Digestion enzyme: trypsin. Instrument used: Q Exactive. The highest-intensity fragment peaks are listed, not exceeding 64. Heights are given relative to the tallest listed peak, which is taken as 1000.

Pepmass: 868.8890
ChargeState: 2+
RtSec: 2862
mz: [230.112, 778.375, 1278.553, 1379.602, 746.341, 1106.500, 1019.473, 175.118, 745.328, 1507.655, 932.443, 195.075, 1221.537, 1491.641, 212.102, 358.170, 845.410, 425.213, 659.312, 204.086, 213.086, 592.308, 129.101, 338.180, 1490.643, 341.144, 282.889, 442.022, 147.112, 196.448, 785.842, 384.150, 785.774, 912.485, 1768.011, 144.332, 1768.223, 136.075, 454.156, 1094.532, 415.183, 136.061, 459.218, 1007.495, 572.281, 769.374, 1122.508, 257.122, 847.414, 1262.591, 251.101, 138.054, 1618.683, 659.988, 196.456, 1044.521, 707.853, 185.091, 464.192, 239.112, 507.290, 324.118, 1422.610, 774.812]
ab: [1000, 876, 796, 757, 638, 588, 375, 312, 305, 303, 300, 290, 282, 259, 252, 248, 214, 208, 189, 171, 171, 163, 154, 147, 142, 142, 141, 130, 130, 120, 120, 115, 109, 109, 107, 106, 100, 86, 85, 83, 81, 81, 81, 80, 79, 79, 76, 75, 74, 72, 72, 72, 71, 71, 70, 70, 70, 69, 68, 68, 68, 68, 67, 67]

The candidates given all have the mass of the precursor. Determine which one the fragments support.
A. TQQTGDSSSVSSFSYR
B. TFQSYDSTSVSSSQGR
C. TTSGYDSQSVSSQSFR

TQQTGDSSSVSSFSYR, candidate A. b and y ions matched in the spectrum: 17 for A, 1 for B and 1 for C.

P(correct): 99%
Peak labels:
y1 175.118
y2 338.180
y3 425.213
y4 572.281
y5 659.312
y6 746.341
y7 845.410
y8 932.443
y9 1019.473
y10 1106.500
y11 1221.537
y12 1278.553
y13 1379.602
y14 1507.655
b2 230.112
b3 358.170
b4 459.218
y14-NH3 1490.643
y14-H2O^2+ 745.328
y15-NH3 1618.683
b2-H2O 212.102
b2-NH3 213.086
b3-NH3 341.144
int(SY) 251.101
int(QQ) 257.122
immonium Y 136.075